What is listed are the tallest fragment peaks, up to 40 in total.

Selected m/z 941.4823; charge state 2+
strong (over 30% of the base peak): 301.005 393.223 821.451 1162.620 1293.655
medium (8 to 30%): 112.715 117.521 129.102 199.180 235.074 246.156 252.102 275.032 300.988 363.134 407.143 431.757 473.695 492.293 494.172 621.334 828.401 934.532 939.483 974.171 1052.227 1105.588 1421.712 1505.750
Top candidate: LISM[Oxidation]QMGGNLK[Lactyl]EVFAR
P(correct): 90%
Calculated mass: 1880.9488 Da
Precursor mass error: +0.6 ppm
Explained intensity: 73%
Residues the ladder does not order: S3-M4, G8-N9, A15-R16
Labelled peaks:
  199.180 a(2)
  235.074 internal-SM[Oxidation]
  246.156 y(2)
  363.134 internal-SM[Oxidation]Q
  393.223 y(3)
  407.143 internal-M[Oxidation]QM
  492.293 y(4)
  494.172 internal-SM[Oxidation]QM
  621.334 y(5)
  821.451 y(6)
  828.401 y(14)(2+)
  934.532 y(7)
  1105.588 y(9)
  1162.620 y(10)
  1293.655 y(11)
  1421.712 y(12)

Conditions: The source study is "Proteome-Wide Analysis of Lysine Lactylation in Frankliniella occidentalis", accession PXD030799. Species of origin: Frankliniella sp. BIOUG14947-G11. Experimental condition: material: whole insect; extract: anti-lactyllysine immunoaffinity enrichment. The proteins underwent trypsin digestion. Fragmentation was carried out by HCD, with Q Exactive HF as the instrument.